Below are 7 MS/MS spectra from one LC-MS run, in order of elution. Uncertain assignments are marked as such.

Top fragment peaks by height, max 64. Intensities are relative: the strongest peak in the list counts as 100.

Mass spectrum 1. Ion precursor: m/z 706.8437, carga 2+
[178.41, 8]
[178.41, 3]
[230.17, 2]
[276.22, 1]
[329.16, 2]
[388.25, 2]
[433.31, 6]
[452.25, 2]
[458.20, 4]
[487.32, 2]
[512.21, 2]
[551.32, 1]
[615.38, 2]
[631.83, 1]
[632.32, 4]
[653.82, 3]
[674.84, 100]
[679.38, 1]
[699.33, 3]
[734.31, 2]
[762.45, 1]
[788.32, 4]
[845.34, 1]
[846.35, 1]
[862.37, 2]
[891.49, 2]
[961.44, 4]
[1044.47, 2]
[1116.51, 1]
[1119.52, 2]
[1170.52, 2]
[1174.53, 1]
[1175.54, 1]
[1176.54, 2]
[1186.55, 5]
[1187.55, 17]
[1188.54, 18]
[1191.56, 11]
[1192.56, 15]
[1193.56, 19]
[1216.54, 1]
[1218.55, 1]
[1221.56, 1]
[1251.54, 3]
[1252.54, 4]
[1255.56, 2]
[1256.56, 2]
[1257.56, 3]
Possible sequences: {"(tmtpro)-M(ox)VQFEEN(-nh3)GR": "outside chance"}
Measured neutral mass: 1411.673 Da
Peak labels: 329.16 = y3+ | 458.20 = y4+ | 734.31 = y6+ | 862.37 = y7+ | 961.44 = y8+ | 452.25 = b1+ | 551.32 = b2+ | 679.38 = b3+ | 845.34 = y7-NH3+ | 487.32 = b2-CH4SO+ | 615.38 = b3-CH4SO+ | 762.45 = b4-CH4SO+ | 891.49 = b5-CH4SO+ | 674.84 = parent-CH4SO++ | 846.35 = y7-NH3+ isotope

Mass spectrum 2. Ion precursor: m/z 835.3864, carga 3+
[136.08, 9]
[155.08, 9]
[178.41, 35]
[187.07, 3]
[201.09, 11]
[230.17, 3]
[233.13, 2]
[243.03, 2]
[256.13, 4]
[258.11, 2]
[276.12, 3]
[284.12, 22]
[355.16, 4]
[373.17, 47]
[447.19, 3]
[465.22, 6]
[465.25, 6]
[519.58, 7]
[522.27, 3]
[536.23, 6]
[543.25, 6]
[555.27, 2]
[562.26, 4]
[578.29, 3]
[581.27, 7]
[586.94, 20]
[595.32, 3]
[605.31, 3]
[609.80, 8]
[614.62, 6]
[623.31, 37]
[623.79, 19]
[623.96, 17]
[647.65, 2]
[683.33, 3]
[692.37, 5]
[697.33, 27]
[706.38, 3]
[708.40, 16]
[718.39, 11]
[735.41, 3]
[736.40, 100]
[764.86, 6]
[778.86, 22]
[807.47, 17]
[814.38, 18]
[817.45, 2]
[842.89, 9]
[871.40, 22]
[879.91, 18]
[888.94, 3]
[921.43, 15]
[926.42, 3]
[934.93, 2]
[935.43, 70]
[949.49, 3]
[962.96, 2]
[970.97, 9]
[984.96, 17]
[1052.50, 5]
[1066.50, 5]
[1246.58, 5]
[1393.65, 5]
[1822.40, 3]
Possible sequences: {"(tmtpro)-TREEEC(cam)HFYAGGQVYPGEA": "secure"}
Measured neutral mass: 2503.137 Da
Peak labels: 276.12 = y3+ | 373.17 = y4+ | 536.23 = y5+ | 949.49 = b5+ | 555.27 = b6++ | 1246.58 = b7+ | 623.79 = b7++ | 1393.65 = b8+ | 697.33 = b8++ | 778.86 = b9++ | 814.38 = b10++ | 842.89 = b11++ | 871.40 = b12++ | 935.43 = b13++ | 984.96 = b14++ | 1066.50 = b15++ | 201.09 = y2-H2O+ | 258.11 = y3-H2O+ | 355.16 = y4-H2O+ | 926.42 = b13-H2O++ | 155.08 = int PG | 187.07 = int GE | 284.12 = int PGE | 447.19 = int YPGE | 136.08 = Imm-Y

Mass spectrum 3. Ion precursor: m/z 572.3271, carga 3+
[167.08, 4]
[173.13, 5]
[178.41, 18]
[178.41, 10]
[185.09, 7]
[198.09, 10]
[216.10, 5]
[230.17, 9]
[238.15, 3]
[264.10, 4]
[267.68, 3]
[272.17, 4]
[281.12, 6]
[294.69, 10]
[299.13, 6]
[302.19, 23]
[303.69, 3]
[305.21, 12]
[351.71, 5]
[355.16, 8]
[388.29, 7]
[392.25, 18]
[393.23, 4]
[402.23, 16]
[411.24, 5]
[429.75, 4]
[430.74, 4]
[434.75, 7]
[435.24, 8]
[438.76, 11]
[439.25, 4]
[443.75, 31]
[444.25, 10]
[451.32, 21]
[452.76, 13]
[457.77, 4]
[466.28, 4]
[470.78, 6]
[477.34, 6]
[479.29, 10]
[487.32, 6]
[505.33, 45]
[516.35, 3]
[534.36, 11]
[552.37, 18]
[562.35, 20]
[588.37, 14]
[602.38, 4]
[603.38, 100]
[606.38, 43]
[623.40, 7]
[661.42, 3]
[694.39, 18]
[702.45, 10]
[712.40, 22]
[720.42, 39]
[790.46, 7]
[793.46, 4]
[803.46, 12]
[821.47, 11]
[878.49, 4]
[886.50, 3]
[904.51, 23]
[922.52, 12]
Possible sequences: {"(tmtpro)-SITNTT(-h2o)VC(cam)TK(tmtpro)": "favoured", "(tmtpro)-SITNT(-h2o)TVC(cam)TK(tmtpro)": "outside chance"}
The doubt is over which residue is modified.
Measured neutral mass: 1713.959 Da
Peak labels for the leading candidate: 451.32 = y1+ | 552.37 = y2+ | 712.40 = y3+ | 392.25 = b1+ | 505.33 = b2+ | 606.38 = b3+ | 720.42 = b4+ | 821.47 = b5+ | 904.51 = b6+ | 534.36 = y2-H2O+ | 267.68 = y2-H2O++ | 694.39 = y3-H2O+ | 793.46 = y4-H2O+ | 487.32 = b2-H2O+ | 588.37 = b3-H2O+ | 803.46 = b5-H2O+ | 886.50 = b6-H2O+ | 477.34 = a2+ | 167.08 = int TT(-h2o)-H2O | 185.09 = int TT(-h2o) | 198.09 = int TN-H2O | 216.10 = int TN | 281.12 = int NTT(-h2o)-H2O | 299.13 = int NTT(-h2o) | 305.21 = whole tag

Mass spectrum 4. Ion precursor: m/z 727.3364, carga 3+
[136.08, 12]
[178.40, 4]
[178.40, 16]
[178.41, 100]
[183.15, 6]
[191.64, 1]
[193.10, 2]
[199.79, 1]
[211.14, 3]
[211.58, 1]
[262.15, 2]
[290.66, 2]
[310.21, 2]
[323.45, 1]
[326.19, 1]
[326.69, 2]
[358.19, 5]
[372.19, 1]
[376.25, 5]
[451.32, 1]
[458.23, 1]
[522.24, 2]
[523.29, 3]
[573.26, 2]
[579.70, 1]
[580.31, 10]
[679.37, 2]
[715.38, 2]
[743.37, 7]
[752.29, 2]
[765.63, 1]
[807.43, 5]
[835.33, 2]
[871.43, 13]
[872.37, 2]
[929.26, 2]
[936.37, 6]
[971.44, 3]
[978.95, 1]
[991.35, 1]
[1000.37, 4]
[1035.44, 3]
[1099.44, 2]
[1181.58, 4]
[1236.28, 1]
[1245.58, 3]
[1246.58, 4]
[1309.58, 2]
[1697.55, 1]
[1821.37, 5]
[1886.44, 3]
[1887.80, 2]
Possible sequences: {"(tmtpro)-AM(ox)GYQPLVTMDDAM(diox)ER": "outside chance", "(tmtpro)-AM(ox)GYQPLVTM(diox)DDAMER": "outside chance"}
The doubt is over which residue is modified.
Measured neutral mass: 2178.987 Da
Peak labels for the leading candidate: 1000.37 = y8+ | 1099.44 = y9+ | 1309.58 = y11+ | 376.25 = b1+ | 523.29 = b2+ | 580.31 = b3+ | 743.37 = b4+ | 871.43 = b5+ | 679.37 = b4-CH4SO+ | 807.43 = b5-CH4SO+ | 715.38 = a4+ | 310.21 = int PLV | 136.08 = Imm-Y

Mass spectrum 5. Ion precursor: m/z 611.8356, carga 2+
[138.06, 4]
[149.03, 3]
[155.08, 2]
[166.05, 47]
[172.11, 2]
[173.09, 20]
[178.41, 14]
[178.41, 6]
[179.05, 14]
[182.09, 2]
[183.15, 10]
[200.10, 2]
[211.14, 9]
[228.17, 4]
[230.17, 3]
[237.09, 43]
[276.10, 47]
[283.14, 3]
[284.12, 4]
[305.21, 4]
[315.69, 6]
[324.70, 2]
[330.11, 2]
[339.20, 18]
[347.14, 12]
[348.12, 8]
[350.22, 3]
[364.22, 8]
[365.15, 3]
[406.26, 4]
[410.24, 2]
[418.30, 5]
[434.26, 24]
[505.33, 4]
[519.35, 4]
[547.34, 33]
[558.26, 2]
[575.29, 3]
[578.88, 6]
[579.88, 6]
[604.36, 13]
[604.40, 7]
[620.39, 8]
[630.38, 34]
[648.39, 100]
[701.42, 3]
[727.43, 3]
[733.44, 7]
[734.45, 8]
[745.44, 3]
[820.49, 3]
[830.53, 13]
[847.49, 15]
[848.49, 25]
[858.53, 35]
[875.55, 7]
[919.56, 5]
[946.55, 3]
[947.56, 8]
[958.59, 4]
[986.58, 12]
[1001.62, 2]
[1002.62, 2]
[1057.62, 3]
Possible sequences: {"(tmtpro)-ELTPLQAM(ox)": "secure"}
Measured neutral mass: 1221.657 Da
Peak labels: 166.05 = y1+ | 237.09 = y2+ | 365.15 = y3+ | 575.29 = y5+ | 434.26 = b1+ | 547.34 = b2+ | 648.39 = b3+ | 745.44 = b4+ | 858.53 = b5+ | 986.58 = b6+ | 1057.62 = b7+ | 173.09 = y2-CH4SO+ | 347.14 = y3-H2O+ | 348.12 = y3-NH3+ | 558.26 = y5-NH3+ | 630.38 = b3-H2O+ | 727.43 = b4-H2O+ | 406.26 = a1+ | 519.35 = a2+ | 620.39 = a3+ | 830.53 = a5+ | 958.59 = a6+ | 172.11 = int QA-CO | 183.15 = int PL-CO | 200.10 = int QA | 211.14 = int PL | 339.20 = int PLQ | 410.24 = int PLQA | 305.21 = whole tag

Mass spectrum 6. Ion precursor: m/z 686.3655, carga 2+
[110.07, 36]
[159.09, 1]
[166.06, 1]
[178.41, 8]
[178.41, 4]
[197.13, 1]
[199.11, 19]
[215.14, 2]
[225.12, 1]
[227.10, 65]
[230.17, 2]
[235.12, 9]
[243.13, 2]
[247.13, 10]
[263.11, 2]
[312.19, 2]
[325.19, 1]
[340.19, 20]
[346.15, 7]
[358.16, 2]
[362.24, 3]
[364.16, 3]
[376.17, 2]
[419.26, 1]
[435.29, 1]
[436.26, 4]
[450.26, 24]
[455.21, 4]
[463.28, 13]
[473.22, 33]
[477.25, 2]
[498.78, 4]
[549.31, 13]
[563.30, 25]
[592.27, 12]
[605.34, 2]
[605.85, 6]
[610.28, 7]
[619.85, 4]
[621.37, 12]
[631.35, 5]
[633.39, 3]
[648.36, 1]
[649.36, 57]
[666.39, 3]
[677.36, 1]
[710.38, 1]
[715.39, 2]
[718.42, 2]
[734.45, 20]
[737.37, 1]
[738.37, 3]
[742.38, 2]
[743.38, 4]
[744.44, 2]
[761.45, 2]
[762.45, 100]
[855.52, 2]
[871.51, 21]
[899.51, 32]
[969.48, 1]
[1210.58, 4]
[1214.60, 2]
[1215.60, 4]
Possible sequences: {"(tmtpro)-GTWIHPEID": "secure"}
Measured neutral mass: 1370.716 Da
Peak labels: 247.13 = y2+ | 376.17 = y3+ | 473.22 = y4+ | 610.28 = y5+ | 362.24 = b1+ | 463.28 = b2+ | 649.36 = b3+ | 762.45 = b4+ | 899.51 = b5+ | 450.26 = b5++ | 498.78 = b6++ | 563.30 = b7++ | 619.85 = b8++ | 358.16 = y3-H2O+ | 455.21 = y4-H2O+ | 592.27 = y5-H2O+ | 631.35 = b3-H2O+ | 744.44 = b4-H2O+ | 435.29 = a2+ | 621.37 = a3+ | 734.45 = a4+ | 871.51 = a5+ | 677.36 = parent-H2O++ | 199.11 = int PE-CO | 215.14 = int EI-CO | 225.12 = int EI-H2O | 227.10 = int PE | 235.12 = int HP | 243.13 = int EI | 340.19 = int PEI | 346.15 = int HPE-H2O | 364.16 = int HPE | 477.25 = int IHPE | 110.07 = Imm-H | 159.09 = Imm-W

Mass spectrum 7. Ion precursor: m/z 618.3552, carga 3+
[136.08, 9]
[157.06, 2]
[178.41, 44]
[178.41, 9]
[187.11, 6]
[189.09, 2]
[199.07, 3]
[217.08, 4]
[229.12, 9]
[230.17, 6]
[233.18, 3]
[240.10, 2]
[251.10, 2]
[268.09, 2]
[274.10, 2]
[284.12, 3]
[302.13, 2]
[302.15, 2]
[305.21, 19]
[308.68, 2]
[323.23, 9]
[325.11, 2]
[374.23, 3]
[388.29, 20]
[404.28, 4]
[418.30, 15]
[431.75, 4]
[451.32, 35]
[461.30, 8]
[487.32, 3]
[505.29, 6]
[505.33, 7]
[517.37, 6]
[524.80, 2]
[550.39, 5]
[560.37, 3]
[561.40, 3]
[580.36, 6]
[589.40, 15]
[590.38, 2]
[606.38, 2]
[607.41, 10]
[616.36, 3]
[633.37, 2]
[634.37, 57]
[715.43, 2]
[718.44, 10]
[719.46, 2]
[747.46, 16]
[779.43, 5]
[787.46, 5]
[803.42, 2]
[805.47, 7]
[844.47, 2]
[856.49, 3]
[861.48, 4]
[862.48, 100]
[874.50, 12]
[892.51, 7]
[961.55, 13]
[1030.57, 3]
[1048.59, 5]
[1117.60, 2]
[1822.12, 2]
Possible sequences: {"(tmtpro)-LSEIDVSSE(-h2o)GVK(tmtpro)": "uncertain", "(tmtpro)-LSEIDVSS(-h2o)EGVK(tmtpro)": "outside chance"}
The doubt is over which residue is modified.
Measured neutral mass: 1852.044 Da
Peak labels for the leading candidate: 451.32 = y1+ | 550.39 = y2+ | 607.41 = y3+ | 718.44 = y4+ | 805.47 = y5+ | 892.51 = y6+ | 418.30 = b1+ | 505.33 = b2+ | 634.37 = b3+ | 747.46 = b4+ | 862.48 = b5+ | 961.55 = b6+ | 1048.59 = b7+ | 589.40 = y3-H2O+ | 590.38 = y3-NH3+ | 787.46 = y5-H2O+ | 874.50 = y6-H2O+ | 487.32 = b2-H2O+ | 616.36 = b3-H2O+ | 844.47 = b5-H2O+ | 1030.57 = b7-H2O+ | 1117.60 = b8-H2O+ | 606.38 = a3+ | 187.11 = int VS | 189.09 = int SE-CO | 199.07 = int SE(-h2o) | 217.08 = int SE | 229.12 = int ID | 284.12 = int DVS-H2O | 302.13 = int DVS | 305.21 = whole tag

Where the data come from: Taxonomy: Homo sapiens. Experimental condition: strain: HCT116; material: cell lysate; extract: soluble fraction after 48-58 °C heat gradient; multiplexed treatments: water control, O-acetyl-ADP-ribose, ADP-ribose, nicotinamide, NAD, AMP (1 mM each). The protein sample was treated with trypsin for digestion. Acquired on Orbitrap Fusion Lumos with HCD.